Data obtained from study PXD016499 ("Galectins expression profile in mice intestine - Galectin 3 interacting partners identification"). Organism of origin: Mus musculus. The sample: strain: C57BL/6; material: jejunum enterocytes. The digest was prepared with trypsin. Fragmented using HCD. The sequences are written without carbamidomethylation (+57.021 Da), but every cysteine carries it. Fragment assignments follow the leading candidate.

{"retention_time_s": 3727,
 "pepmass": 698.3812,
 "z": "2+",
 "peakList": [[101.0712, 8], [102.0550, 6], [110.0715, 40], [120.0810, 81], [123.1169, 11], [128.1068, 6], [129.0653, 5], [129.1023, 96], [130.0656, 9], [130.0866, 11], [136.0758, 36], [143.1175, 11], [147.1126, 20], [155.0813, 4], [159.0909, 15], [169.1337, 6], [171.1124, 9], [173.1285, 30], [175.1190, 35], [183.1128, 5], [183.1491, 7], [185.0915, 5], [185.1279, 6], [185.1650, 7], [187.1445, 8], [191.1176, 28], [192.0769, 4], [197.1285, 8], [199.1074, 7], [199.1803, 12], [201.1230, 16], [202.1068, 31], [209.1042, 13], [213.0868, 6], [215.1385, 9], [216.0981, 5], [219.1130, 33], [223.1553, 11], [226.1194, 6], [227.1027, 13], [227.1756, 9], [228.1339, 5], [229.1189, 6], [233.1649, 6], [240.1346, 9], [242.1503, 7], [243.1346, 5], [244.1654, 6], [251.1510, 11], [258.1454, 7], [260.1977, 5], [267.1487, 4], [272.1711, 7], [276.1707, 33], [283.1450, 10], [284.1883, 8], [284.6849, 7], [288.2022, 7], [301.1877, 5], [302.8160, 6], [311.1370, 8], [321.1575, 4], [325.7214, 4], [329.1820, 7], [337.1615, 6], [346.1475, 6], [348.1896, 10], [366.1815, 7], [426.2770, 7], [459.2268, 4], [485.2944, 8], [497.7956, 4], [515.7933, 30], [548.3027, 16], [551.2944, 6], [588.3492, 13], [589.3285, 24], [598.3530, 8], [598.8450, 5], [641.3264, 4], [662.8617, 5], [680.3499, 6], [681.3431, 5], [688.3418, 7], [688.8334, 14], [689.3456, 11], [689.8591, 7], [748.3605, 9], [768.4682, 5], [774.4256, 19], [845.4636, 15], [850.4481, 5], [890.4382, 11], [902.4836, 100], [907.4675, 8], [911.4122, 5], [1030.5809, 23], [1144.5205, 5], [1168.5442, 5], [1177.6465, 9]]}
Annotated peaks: 902.4836 (y8), 120.0810 (imm F), 175.1190 (y1), 219.1130 (b2), 515.7933 (y9(2+)), 191.1176 (a2), 589.3285 (y10(2+)), 1030.5809 (y9), 774.4256 (y6), 845.4636 (y7), 159.0909 (imm W), 588.3492 (y5), 1177.6465 (y10), 288.2022 (y2), 366.1815 (b3), 551.2944 (b5), 662.8617 (y11(2+))
Candidates, best first:
* AFFKGAWSNVLR - very strong
Modifications: none | Monoisotopic mass: 1394.7459 Da | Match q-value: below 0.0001 | Neutral mass: 1394.748 Da | Order not shown by the fragments: S8-V10